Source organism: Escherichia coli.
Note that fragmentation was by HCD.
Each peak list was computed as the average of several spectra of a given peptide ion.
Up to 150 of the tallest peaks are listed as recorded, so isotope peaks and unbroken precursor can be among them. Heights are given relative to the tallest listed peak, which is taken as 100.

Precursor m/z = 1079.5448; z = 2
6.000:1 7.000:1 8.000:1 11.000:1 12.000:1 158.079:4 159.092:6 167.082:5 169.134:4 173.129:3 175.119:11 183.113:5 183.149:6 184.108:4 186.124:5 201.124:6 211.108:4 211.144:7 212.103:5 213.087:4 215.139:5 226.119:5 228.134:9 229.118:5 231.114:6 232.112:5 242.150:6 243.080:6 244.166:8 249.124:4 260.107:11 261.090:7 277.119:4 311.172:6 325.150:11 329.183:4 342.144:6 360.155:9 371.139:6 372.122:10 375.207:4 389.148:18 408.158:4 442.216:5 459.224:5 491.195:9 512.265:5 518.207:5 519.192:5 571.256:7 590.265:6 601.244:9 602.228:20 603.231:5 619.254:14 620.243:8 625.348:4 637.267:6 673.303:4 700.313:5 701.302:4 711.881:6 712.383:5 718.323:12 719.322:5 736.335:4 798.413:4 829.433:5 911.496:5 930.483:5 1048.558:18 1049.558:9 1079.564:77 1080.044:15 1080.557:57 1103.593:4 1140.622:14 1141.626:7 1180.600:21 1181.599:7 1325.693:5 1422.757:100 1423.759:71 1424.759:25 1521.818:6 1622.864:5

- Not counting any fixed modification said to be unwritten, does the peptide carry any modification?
  Negative.

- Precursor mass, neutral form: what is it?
  (m/z − 1.00728) × 2 = 2157.075 Da.

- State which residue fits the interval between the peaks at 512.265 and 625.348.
  The interval measures 113.083 and matches leucine or isoleucine (L/I), residue mass 113.084.

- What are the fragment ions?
  y2 +PK 244.166
y3 +M 375.207
y4 +H 512.265
y5 +L 625.348
y7 +GF 829.433
y8 +T 930.483
y10 +PI 1140.622
y13 +GGA 1325.693
y14 +P 1422.757
y14++ 711.881
y15 +V 1521.818
y16 +T 1622.864
b2 +QM 260.107
b3 +E 389.148
b5 +FT 637.267
b6 +V 736.335
b2-NH3 243.080
b3-H2O 371.139
b3-NH3 372.122
b4-H2O 518.207
b4-NH3 519.192
b5-H2O 619.254
b5-NH3 620.243
b6-H2O 718.323
a2 232.112
internal TV-CO 173.129
internal TV-H2O 183.113
internal PI-CO 183.149
internal TV 201.124
internal PI 211.144
internal PGG 212.103
internal IT 215.139
internal GAP 226.119
internal FT-H2O 231.114
internal FT 249.124
internal ME 261.090
internal EF 277.119
internal VPGG 311.172
internal MEF 408.158
y14++ isotope 712.383
b6-H2O isotope 719.322
y10 isotope 1141.626
y14 isotope 1423.759
y14 2nd isotope 1424.759

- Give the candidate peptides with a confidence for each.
  QMEFTVPGGAPITGFLHMPK - 0.99

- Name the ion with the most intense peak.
  m/z 1422.757 represents y14, namely the last 14 residues (PGGAPITGFLHMPK), charge 1+.